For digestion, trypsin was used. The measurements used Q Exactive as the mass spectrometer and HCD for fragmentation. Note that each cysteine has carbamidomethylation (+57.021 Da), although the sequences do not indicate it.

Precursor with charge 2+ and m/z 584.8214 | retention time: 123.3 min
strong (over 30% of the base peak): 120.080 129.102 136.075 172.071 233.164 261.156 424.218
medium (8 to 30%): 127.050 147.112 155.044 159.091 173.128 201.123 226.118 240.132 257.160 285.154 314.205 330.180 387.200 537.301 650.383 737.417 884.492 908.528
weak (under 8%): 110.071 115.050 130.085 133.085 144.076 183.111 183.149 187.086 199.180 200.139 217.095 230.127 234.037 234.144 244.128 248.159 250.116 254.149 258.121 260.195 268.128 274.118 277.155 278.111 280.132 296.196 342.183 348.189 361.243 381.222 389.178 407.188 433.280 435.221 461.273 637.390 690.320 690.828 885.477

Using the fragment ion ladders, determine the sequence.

For the precursor at m/z 584.8214 in charge state 2+, the neutral mass is 1167.628 Da.

From the C-terminus, the y series, with water plus one proton (19.018) as its origin:
y1 147.112: +128.094 = K
y2 261.156: +114.044 = N
y3 424.218: +163.062 = Y
y4 537.301: +113.083 = L/I
y5 650.383: +113.082 = L/I
y6 737.417: +87.034 = S
y7 884.492: +147.075 = F
Remainder from the last y ion to MH+: 284.14 = perhaps F + H, or Q + R (order unknown)

Reading the b ions from the N-terminus, with a proton (1.007) as the start:
b2 172.071: +171.064 = perhaps G + N (order unknown)
b3 285.154: +113.083 = L/I

Reading, N- to C-terminus: (171.064 Da)LFSLLYNK (unresolved stretches are given as masses). Each L may be isoleucine.

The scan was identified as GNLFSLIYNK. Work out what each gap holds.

- GN: calculated 171.064, observed 171.064
The peptide's calculated mass is 1167.629 Da.

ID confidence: very high
Identified fragments:
* 172.07 = b2
* 120.08 = imm F
* 261.16 = y2
* 424.22 = y3
* 136.08 = imm Y
* 129.10 = y1-H2O
* 737.42 = y6
* 285.15 = b3
* 155.04 = b2-NH3
* 884.49 = y7
* 147.11 = y1
* 537.30 = y4
* 201.12 = int SL
* 314.21 = int SLI
* 173.13 = int SL-CO
* 330.18 = int LFS-H2O
* 650.38 = y5
* 257.16 = a3
* 130.09 = y1-NH3
* 244.13 = y2-NH3
* 144.08 = a2
* 277.16 = int IY
* 268.13 = b3-NH3
* 348.19 = int LFS
* 407.19 = y3-NH3
* 183.11 = int SL-H2O
* 296.20 = int SLI-H2O
* 278.11 = int YN
* 461.27 = int LFSL
* 250.12 = int YN-CO